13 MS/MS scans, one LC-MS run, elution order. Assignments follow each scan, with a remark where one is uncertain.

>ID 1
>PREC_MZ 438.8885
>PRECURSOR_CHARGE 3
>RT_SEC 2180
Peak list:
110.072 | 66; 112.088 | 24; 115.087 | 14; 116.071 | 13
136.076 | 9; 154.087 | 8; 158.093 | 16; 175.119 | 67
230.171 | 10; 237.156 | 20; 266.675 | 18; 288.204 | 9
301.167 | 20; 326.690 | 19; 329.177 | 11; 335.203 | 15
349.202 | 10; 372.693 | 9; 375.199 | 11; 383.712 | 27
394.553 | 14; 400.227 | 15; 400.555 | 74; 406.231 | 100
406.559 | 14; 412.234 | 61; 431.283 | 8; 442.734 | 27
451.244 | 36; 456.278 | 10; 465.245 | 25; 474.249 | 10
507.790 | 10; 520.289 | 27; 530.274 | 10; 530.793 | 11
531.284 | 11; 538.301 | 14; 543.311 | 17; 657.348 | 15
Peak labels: y1 175.119; y2 288.204; b2++ 237.156; b4++ 349.202; y1-NH3 158.093; y4-H3PO4 520.289; y5-H3PO4 657.348; y5-H3PO4++ 329.177; y6-H3PO4++ 372.693; b2-NH3 456.278; b3-NH3 543.311; b5-H3PO4++ 383.712; b6-H3PO4++ 465.245; p-H3PO4+++ 406.231; H immonium 110.072; R-NH3 immonium 112.088; Y immonium 136.076; intact tag 230.171
Likeliest peptide: [+229.1629]-SRSHS[+79.9663]YLR
Confidence: almost certain

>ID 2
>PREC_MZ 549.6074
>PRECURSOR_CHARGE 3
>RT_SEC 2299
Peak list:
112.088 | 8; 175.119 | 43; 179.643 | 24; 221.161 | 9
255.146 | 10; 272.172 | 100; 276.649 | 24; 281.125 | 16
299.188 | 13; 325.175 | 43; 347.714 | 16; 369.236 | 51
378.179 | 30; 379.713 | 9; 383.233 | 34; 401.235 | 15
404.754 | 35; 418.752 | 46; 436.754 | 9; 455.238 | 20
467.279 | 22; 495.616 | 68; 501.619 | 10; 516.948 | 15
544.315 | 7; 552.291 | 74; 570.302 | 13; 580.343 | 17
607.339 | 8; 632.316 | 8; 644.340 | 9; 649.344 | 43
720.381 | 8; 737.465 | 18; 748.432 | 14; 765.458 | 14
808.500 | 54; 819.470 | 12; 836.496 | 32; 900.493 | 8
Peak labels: y1 175.119; y2 272.172; b5++ 379.713; b7 900.493; y2-NH3 255.146; y5-H3PO4 455.238; y6-H3PO4 552.291; y6-H3PO4++ 276.649; y7-H3PO4 649.344; y7-H3PO4++ 325.175; y8-H3PO4 720.381; b4-NH3 644.340; b6-CH4SO 765.458; b7-CH4SO 836.496; p-H3PO4+++ 516.948; R-NH3 immonium 112.088
Likeliest peptide: [+229.1629]-RM[+15.9949]AGPAAPPGGS[+79.9663]PR
Confidence: almost certain

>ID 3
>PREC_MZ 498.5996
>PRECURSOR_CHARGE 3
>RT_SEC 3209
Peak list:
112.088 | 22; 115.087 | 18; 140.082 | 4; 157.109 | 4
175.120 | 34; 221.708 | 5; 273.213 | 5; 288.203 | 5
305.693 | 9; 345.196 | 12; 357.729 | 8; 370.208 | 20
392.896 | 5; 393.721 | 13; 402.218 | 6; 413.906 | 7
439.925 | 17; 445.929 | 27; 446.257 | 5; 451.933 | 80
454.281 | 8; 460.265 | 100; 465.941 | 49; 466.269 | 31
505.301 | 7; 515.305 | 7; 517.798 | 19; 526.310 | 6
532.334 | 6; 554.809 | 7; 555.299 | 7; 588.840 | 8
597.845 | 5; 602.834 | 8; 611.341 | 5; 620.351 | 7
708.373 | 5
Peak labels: y1 175.120; y2 288.203; b1 345.196; b2 402.218; b3 515.305; b5++ 393.721; y1-H2O 157.109; y4-H3PO4 454.281; y5-H3PO4++ 305.693; y9-H3PO4++ 526.310; b8-H3PO4++ 554.809; b9-H3PO4++ 611.341; p-H3PO4+++ 465.941; R-NH3 immonium 112.088
Likeliest peptide: [+229.1629]-DGLRDRPS[+79.9663]IR
Confidence: almost certain

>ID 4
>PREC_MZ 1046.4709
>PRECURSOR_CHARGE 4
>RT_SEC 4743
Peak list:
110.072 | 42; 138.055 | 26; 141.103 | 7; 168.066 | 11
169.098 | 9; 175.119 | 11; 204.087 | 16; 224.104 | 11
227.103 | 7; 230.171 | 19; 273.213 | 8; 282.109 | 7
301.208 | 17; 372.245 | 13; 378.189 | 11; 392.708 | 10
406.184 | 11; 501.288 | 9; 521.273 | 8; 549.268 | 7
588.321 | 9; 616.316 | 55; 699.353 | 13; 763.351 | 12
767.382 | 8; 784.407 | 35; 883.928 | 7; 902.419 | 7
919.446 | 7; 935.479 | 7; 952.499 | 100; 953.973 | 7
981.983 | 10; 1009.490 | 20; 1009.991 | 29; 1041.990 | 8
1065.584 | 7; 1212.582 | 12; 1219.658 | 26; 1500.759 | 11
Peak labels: y1 175.119; y7 784.407; y7++ 392.708; y9 952.499; y10 1065.584; y12 1219.658; b1 301.208; b2 372.245; b3 501.288; b4 616.316; b5 763.351; y7-NH3 767.382; y9-NH3 935.479; y15-H3PO4 1500.759; b5-CH4SO 699.353; a1 273.213; a4 588.321; internal AP-CO 141.103; internal AP 169.098; internal PE 227.103; internal PGGGH 406.184; H immonium 110.072; intact tag 230.171
Likeliest peptide: [+229.1629]-AAEDM[+15.9949]PEAEQDLERAPT[+79.9663]PGGGHPDS[+79.9663]PGLPAPAGQQQR
Confidence: highly likely

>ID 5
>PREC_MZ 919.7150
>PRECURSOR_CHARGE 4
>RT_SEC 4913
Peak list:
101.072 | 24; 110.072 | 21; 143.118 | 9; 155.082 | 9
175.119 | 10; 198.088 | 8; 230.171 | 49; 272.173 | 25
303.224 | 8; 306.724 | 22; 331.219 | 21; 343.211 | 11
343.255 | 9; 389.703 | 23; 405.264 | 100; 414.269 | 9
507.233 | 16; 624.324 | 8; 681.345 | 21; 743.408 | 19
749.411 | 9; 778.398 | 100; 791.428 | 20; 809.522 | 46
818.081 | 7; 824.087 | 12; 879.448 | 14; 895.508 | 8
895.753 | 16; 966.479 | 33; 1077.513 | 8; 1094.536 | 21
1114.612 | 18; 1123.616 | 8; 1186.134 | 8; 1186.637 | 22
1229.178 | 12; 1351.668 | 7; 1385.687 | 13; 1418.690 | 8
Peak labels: y1 175.119; y2 272.173; y3 343.211; y6 624.324; y7 681.345; y8 778.398; y8++ 389.703; y9 879.448; y10 966.479; y11 1094.536; y14 1351.668; b1 343.255; b3++ 306.724; y11-NH3 1077.513; b5-H3PO4 809.522; b5-H3PO4++ 405.264; b21-H3PO4++ 1186.134; internal PG 155.082; internal PGSGHA 507.233; Q immonium 101.072; H immonium 110.072; intact tag 230.171; b21-H3PO4++ iso1 1186.637
Likeliest peptide: [+229.1629]-LLRQS[+79.9663]PPLAGREEEPGLGDSGIQSTPGSGHAPR
Confidence: highly likely

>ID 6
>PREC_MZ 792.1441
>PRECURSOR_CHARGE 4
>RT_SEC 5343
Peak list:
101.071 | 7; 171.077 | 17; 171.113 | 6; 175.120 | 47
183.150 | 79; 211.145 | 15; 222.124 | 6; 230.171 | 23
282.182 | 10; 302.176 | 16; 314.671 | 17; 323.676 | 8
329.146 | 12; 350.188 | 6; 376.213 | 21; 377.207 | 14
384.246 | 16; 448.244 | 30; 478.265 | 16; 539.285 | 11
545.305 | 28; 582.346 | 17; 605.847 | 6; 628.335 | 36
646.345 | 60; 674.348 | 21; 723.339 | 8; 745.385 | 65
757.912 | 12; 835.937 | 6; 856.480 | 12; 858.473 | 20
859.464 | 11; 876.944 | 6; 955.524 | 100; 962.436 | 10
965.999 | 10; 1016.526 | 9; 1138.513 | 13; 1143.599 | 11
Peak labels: y1 175.120; y5 674.348; y6 745.385; y7 858.473; y8 955.524; y8++ 478.265; y10 1143.599; b1 377.207; b2 448.244; b4 646.345; b6 856.480; b9++ 605.847; b2-CH4SO 384.246; b4-CH4SO 582.346; b4-H2O 628.335; b15-H3PO4++ 876.944; internal PI-CO 183.150; internal PI 211.145; internal PIA 282.182; internal AEQ 329.146; internal PIAEQ 539.285; Q immonium 101.071; intact tag 230.171
Likeliest peptide: [+229.1629]-M[+15.9949]APTPIPTRS[+79.9663]PSDSSTASTPIAEQIER
Confidence: about even
Other possibilities: [+229.1629]-M[+15.9949]APTPIPTRSPS[+79.9663]DSSTASTPIAEQIER, less likely; [+229.1629]-M[+15.9949]APTPIPTRSPSDSS[+79.9663]TASTPIAEQIER, less likely; [+229.1629]-M[+15.9949]APTPIPTRSPSDS[+79.9663]STASTPIAEQIER, less likely
The site of the modification is ambiguous.

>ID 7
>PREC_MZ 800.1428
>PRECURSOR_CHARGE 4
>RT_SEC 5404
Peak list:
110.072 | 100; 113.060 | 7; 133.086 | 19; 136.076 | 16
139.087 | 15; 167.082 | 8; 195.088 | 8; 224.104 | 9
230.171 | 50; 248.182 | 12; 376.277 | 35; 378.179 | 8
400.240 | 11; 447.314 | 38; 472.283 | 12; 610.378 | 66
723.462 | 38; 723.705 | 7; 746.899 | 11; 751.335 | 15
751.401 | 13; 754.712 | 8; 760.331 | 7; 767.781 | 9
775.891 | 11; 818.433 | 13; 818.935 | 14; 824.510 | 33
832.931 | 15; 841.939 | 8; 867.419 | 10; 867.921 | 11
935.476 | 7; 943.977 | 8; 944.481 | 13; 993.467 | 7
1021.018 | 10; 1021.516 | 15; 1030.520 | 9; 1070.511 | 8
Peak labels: y1 376.277; y2 447.314; y3 610.378; y4 723.462; y5 824.510; y6-H2O++ 472.283; b2-H3PO4 400.240; b13-H3PO4++ 775.891; internal GH 195.088; H immonium 110.072; Y immonium 136.076; intact tag 230.171
Likeliest peptide: [+229.1629]-TS[+79.9663]SESIYSRPGSSIPGS[+79.9663]PGHTIYAK[+229.1629]
Confidence: less likely
Other possibilities: [+229.1629]-TSS[+79.9663]ESIYSRPGSSIPGS[+79.9663]PGHTIYAK[+229.1629], less likely; [+229.1629]-T[+79.9663]SSESIYSRPGSSIPGS[+79.9663]PGHTIYAK[+229.1629], less likely; [+229.1629]-TSSES[+79.9663]IYSRPGSSIPGS[+79.9663]PGHTIYAK[+229.1629], less likely
The site of the modification is ambiguous.

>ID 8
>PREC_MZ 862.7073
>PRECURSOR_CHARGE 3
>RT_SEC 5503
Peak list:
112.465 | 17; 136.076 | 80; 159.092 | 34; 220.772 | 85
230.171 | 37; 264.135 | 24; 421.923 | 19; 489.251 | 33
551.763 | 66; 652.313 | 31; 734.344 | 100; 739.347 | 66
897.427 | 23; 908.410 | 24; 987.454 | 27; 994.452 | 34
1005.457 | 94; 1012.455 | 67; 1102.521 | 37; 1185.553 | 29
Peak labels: y7 734.344; y9 908.410; y10 1005.457; y11 1102.521; y11++ 551.763; b3 489.251; b4 652.313; b5 739.347; b7 1012.455; y10-H2O 987.454; y12-H3PO4 1185.553; b7-H2O 994.452; Y immonium 136.076; W immonium 159.092; intact tag 230.171
Likeliest peptide: [+229.1629]-GSDYSWSYQT[+79.9663]PPSSPSSSNSR
Confidence: highly likely

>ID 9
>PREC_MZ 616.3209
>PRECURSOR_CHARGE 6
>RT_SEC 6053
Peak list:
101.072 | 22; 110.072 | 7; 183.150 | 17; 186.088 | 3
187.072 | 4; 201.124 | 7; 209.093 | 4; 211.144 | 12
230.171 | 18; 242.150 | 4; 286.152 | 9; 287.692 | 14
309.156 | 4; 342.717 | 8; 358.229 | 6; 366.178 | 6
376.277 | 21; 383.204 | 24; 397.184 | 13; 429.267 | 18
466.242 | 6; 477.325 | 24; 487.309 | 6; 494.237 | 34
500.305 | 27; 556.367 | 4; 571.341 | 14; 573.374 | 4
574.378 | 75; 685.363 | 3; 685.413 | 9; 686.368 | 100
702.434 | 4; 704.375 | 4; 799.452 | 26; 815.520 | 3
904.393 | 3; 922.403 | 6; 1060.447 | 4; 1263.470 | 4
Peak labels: y1 376.277; y2 477.325; y3 574.378; y3++ 287.692; y4 702.434; y5 815.520; b2 358.229; b3 429.267; b4 500.305; b5 571.341; b6 686.368; b7 799.452; y3-H2O 556.367; y4-NH3 685.413; y4-H2O++ 342.717; internal PL-CO 183.150; internal GQ 186.088; internal AD 187.072; internal LS 201.124; internal PL 211.144; internal LQ 242.150; internal PPGG 309.156; internal PPGGG 366.178; internal PGGGQ 397.184; internal PPGGGQ 494.237; Q immonium 101.072; H immonium 110.072; intact tag 230.171
Likeliest peptide: [+229.1629]-GAAAADLLSSS[+79.9663]PESQHGGTQPPGGGQPLLQPTK[+229.1629]
Confidence: about even
Other possibilities: [+229.1629]-GAAAADLLS[+79.9663]SSPESQHGGTQPPGGGQPLLQPTK[+229.1629], less likely; [+229.1629]-GAAAADLLSS[+79.9663]SPESQHGGTQPPGGGQPLLQPTK[+229.1629], less likely; [+229.1629]-GAAAADLLSSSPES[+79.9663]QHGGTQPPGGGQPLLQPTK[+229.1629], less likely
The site of the modification is ambiguous.

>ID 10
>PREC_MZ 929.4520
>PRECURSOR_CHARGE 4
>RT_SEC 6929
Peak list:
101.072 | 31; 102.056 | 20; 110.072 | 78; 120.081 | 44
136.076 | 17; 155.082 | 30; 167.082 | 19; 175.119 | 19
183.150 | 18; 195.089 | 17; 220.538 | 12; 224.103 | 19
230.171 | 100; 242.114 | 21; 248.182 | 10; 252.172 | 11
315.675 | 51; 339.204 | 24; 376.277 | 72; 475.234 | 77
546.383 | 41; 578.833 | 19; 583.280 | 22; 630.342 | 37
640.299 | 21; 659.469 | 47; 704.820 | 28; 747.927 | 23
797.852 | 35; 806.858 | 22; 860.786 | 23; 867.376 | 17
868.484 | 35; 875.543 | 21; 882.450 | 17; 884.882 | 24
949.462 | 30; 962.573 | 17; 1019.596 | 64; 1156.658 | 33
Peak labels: y1 376.277; y3 546.383; y4 659.469; y6 875.543; y7 962.573; y8 1019.596; y9 1156.658; y9++ 578.833; y12++ 747.927; y15++ 868.484; b3 630.342; b3++ 315.675; b6 949.462; b6++ 475.234; b8-H3PO4++ 583.280; b9-H3PO4++ 640.299; b10-H3PO4++ 704.820; b12-H3PO4++ 797.852; b14-H3PO4++ 884.882; internal PG 155.082; internal HG 195.089; internal PGS-H2O 224.103; internal PGS 242.114; internal PIQ 339.204; Q immonium 101.072; E immonium 102.056; H immonium 110.072; F immonium 120.081; intact tag 230.171
Likeliest peptide: [+229.1629]-REDGFDFS[+79.9663]NEADSSIPGSPIQHGSTDLGIK[+229.1629]
Confidence: almost certain

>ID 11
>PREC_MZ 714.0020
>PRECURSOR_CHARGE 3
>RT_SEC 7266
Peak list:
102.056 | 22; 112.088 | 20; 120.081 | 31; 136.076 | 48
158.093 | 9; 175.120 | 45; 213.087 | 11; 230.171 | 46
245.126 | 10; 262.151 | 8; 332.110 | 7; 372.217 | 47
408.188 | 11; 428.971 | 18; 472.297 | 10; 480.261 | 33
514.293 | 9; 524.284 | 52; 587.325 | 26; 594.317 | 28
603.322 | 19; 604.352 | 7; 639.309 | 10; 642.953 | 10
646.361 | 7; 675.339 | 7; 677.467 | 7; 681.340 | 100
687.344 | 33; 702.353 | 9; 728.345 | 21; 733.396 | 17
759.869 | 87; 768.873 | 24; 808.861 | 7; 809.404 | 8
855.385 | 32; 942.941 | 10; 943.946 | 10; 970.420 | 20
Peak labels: y1 175.120; y2 262.151; y4 524.284; y5 639.309; y7 855.385; y8 970.420; b2 472.297; b3 587.325; b4++ 372.217; b11++ 808.861; y1-NH3 158.093; y2-NH3 245.126; y3-NH3 408.188; y12-H3PO4++ 728.345; b6-H3PO4++ 480.261; b8-H3PO4++ 594.317; b10-H3PO4++ 702.353; b11-H3PO4++ 759.869; b12-H3PO4++ 809.404; p-H3PO4+++ 681.340; internal DSE 332.110; E immonium 102.056; R-NH3 immonium 112.088; F immonium 120.081; Y immonium 136.076; intact tag 230.171
Likeliest peptide: [+229.1629]-ELDRFS[+79.9663]LDSEDVYSR
Confidence: almost certain

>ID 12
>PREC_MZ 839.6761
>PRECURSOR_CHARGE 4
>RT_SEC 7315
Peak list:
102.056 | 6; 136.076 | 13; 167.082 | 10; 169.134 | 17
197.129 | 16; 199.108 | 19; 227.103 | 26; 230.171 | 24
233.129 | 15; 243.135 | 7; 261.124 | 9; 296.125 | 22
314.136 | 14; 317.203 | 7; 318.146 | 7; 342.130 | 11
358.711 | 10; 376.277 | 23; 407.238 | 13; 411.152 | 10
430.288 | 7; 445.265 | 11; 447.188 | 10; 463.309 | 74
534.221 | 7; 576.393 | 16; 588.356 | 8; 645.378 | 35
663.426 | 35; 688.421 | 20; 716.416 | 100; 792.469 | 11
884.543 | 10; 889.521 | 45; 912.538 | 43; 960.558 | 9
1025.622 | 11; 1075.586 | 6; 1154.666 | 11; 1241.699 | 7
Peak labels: y1 376.277; y2 463.309; y3 576.393; y4 663.426; y5 792.469; y6 889.521; y6++ 445.265; y7 960.558; y8 1075.586; b1 317.203; b2 430.288; b4 588.356; b5 645.378; b6 716.416; b8 912.538; b9 1025.622; b10 1154.666; b11 1241.699; a6 688.421; a8 884.543; internal PV-CO 169.134; internal PV 197.129; internal PE-CO 199.108; internal PE 227.103; internal PY-CO 233.129; internal IE 243.135; internal PY 261.124; internal ESP-H2O 296.125; internal ESP 314.136; internal PYG 318.146; internal PED 342.130; internal PYGE 447.188; internal PYGES 534.221; E immonium 102.056; Y immonium 136.076; intact tag 230.171
Likeliest peptide: [+229.1629]-SLGTGAPVIESPYGESIS[+79.9663]PEDAPESISK[+229.1629]
Confidence: more likely than not
Other possibilities: [+229.1629]-SLGTGAPVIESPYGES[+79.9663]ISPEDAPESISK[+229.1629], less likely; [+229.1629]-SLGTGAPVIESPY[+79.9663]GESISPEDAPESISK[+229.1629], less likely; [+229.1629]-SLGTGAPVIES[+79.9663]PYGESISPEDAPESISK[+229.1629], less likely
The site of the modification is ambiguous.

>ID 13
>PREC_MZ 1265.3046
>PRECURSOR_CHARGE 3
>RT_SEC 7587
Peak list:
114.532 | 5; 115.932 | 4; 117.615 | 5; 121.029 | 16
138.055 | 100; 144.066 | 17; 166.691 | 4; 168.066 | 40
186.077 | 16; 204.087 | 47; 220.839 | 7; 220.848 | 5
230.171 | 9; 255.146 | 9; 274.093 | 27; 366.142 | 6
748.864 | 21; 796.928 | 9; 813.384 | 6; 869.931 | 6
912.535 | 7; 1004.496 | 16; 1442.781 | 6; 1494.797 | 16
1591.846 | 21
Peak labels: y8 912.535; y14 1494.797; y15 1591.846; b12++ 748.864; b13++ 813.384; b14++ 869.931; y2-NH3 255.146; b17-H3PO4++ 1004.496; intact tag 230.171
Likeliest peptide: [+229.1629]-SQPRPEEEAAGDELSLS[+79.9663]PPPEGLGEPLAVPYPR
Confidence: about even
Other possibilities: [+229.1629]-SQPRPEEEAAGDELS[+79.9663]LSPPPEGLGEPLAVPYPR, less likely
The site of the modification is ambiguous.

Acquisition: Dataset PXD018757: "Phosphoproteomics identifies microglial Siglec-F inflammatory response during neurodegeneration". Material from Mus musculus was analysed. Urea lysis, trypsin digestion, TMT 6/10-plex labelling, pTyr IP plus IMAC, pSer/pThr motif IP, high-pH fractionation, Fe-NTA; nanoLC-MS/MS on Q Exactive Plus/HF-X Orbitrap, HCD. Recorded for this sample: method: TMT labelled, phosphopeptide enrichment, LC-MS/MS. The enzyme used for digestion was trypsin. Fragmentation by HCD.